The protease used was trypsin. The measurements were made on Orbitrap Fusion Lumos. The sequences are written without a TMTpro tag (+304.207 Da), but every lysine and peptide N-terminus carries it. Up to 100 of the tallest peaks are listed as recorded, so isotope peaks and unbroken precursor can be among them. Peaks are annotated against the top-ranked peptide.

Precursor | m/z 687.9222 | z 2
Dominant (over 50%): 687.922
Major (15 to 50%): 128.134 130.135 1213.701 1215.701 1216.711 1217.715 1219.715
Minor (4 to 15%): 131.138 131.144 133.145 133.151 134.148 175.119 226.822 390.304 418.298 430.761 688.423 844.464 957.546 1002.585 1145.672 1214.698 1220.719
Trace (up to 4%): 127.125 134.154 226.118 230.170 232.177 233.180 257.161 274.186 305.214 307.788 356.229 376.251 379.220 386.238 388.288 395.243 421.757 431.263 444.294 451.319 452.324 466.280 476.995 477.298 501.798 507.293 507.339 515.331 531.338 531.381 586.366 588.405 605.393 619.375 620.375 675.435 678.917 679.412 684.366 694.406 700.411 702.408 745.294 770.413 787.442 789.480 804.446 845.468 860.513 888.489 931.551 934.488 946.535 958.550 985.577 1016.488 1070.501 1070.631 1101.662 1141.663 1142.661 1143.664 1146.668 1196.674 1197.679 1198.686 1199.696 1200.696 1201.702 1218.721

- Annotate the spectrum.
  y1 +R: 175.119
y2 +V: 274.186
y4 +AV: 444.294
y5 +A: 515.331
y6 +A: 586.366
y7 +N: 700.411
y8 +S: 787.442
y9 +G: 844.464
y10 +L: 957.546
b1 +L: 418.298
b2 +L: 531.381
b3 +G: 588.405
b4 +S: 675.435
b5 +N: 789.480
b6 +A: 860.513
b7 +A: 931.551
b8 +A: 1002.585
b9 +V: 1101.662
y2-NH3: 257.161
y3-NH3: 356.229
y8-NH3: 770.413
a1: 390.304
p-H2O++: 678.917
p++: 687.922
whole tag: 305.214
reporter: 127.125
reporter: 128.134
reporter: 130.135
reporter: 131.138
reporter: 131.144
reporter: 133.145
reporter: 133.151
reporter: 134.148
reporter: 134.154
p++ 13C: 688.423
y9 13C: 845.468
y10 13C: 958.550

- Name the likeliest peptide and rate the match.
  LLGSNAAAVVR [firm]

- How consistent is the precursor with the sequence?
  m/z (calc) = 687.9230; error = -1.2 ppm.